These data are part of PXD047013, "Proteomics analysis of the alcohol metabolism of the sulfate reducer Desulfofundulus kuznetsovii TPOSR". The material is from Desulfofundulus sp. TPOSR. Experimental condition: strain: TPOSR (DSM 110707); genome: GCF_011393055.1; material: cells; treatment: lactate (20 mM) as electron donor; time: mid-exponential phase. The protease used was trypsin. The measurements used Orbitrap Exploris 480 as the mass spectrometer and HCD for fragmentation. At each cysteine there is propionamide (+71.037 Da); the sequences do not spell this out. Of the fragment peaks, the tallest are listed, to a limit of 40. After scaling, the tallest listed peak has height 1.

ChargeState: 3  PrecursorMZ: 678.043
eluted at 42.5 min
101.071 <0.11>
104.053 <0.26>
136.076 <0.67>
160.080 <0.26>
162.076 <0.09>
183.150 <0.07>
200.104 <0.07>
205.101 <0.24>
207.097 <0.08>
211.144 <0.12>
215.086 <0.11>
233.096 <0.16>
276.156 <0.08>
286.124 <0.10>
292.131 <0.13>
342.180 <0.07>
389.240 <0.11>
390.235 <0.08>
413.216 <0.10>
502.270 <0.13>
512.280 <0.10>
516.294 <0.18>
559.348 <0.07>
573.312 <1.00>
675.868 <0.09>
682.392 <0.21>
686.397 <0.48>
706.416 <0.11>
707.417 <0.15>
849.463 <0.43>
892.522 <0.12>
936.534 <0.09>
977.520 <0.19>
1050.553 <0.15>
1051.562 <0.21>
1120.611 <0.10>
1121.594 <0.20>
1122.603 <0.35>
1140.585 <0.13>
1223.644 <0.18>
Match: AAAQAVGLPLYQYLGGVNAR (0.99)
Modified residues: none
Calculated monoisotopic mass: 2031.0902 Da
Backbone bonds with an ion: 10 of 19
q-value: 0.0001
Source protein: Enolase (eno, A0A1M6C4K1)
Location: 122-141
Measured neutral mass: 2031.107 Da
Residues the ladder does not order: A1-Q4, G7-L8, P9-L10, G16-R20
Fragment annotation: 573.312 y6, 136.076 imm Y, 686.397 y7, 849.463 y8, 682.392 b8, 977.520 y9, 516.294 y5, 1140.585 y10, 292.131 int(YQ), 502.270 int(PLYQ), 892.522 b10, 211.144 int(LP), 101.071 imm Q, 413.216 b5, 512.280 b6, 675.868 y12++, 342.180 b4, 200.104 int(AQ), 183.150 int(LP-CO)